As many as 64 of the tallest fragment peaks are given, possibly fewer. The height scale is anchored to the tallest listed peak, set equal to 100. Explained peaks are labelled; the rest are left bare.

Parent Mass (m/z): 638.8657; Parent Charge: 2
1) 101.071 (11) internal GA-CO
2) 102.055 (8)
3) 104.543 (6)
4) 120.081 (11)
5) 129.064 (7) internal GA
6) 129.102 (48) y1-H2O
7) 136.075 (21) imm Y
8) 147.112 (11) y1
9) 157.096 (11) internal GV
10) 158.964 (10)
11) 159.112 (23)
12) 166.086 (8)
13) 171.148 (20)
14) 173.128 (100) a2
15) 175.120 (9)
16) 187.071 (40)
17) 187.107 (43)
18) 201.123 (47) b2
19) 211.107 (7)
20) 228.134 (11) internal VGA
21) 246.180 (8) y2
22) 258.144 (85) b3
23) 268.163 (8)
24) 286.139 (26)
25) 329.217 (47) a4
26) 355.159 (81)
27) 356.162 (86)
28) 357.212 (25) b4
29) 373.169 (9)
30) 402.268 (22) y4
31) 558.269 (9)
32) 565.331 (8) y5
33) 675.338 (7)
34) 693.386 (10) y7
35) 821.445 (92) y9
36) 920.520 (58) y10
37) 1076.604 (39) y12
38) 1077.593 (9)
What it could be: {"SIGVVGAGAYGVVK": "99%"}
Elemental formula: C58H97N15O17
Calculated monoisotopic mass: 1275.7187 Da
Precursor mass error: -1.4 ppm
Backbone bonds with an ion: 9 of 13
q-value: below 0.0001
From protein: Serine/threonine-protein kinase HAL5 (HAL5, P38970)
Organism: Saccharomyces cerevisiae
Stretches of unproven order: S1-I2, G6-A7, G8-A9, G11-V12

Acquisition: The sample was prepared from Saccharomyces cerevisiae. The sample: material: whole cell lysate, affinity pulldown eluate; medium: YPD; time: mid-exponential phase. The peptides come from proteins digested with trypsin. Instrument | Q Exactive.